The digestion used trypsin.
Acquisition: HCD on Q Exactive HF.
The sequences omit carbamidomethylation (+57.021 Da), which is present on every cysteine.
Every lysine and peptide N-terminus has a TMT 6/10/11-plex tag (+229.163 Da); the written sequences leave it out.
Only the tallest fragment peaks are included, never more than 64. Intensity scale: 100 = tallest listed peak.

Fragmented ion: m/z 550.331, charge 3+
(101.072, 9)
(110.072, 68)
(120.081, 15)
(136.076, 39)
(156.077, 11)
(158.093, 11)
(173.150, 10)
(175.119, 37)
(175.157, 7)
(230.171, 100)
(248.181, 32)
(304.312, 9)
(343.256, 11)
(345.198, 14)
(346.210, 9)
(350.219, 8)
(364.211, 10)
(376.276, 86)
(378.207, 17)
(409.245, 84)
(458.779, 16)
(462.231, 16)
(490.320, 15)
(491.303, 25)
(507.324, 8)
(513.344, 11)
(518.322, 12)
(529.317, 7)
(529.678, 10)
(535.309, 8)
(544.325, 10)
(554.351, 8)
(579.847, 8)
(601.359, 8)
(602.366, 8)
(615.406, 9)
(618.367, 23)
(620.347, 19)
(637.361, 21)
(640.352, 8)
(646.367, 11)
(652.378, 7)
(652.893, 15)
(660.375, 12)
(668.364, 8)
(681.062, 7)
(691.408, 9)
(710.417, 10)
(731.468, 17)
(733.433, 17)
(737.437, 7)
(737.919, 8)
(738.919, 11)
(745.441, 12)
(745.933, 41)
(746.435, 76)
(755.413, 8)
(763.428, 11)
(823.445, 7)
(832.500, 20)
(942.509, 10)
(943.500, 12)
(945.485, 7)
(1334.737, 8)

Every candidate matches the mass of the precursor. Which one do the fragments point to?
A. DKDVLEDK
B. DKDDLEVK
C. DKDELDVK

A = DKDVLEDK.

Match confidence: 0.99
Explained peaks: 230.171 -> tag ion; 345.198 -> b1; 376.276 -> y1; 409.245 -> b3++; 458.779 -> b4++; 491.303 -> y2; 544.325 -> precursor-H2O+++; 579.847 -> b6++; 620.347 -> y3; 637.361 -> b7++; 652.893 -> y7++; 733.433 -> y4; 832.500 -> y5